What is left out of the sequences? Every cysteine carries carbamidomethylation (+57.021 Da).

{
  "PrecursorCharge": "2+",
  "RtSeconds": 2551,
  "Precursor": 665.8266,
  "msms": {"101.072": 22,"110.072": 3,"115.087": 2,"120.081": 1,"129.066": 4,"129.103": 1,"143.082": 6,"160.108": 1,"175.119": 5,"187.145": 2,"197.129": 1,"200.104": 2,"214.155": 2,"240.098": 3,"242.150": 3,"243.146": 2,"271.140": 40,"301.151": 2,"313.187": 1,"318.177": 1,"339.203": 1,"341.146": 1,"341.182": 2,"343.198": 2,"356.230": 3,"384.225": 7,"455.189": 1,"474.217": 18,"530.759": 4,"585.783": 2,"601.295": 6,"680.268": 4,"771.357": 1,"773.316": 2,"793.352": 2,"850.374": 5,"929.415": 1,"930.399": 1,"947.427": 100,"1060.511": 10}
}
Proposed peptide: AAQLPGLCETDR, probability 99%
Chemical formula: C54H91N17O20S; Mass error: +3.0 ppm; From protein: Nuclear receptor coactivator 1 (NCOA1, Q15788); Residues: 824-835
Fragment ions: immonium Q = 101.072, a2 = 115.087, b2 = 143.082, y1 = 175.119, int(AQ) = 200.104, int(QL-CO) = 214.155, int(QL) = 242.150, a3 = 243.146, b3 = 271.140, int(AQL) = 313.187, int(QLP) = 339.203, a4 = 356.230, b4 = 384.225, y8²⁺ = 474.217, y9²⁺ = 530.759, y10-H2O²⁺ = 585.783, y5 = 680.268, y6 = 793.352, y7 = 850.374, y8-H2O = 929.415, y8-NH3 = 930.399, y8 = 947.427, y9 = 1060.511

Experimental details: Sample: Homo sapiens. Sample details: strain: U2OS; material: cells; method: Q Exactive HF; fraction: F1. Digestion enzyme: trypsin. Fragmentation method: HCD.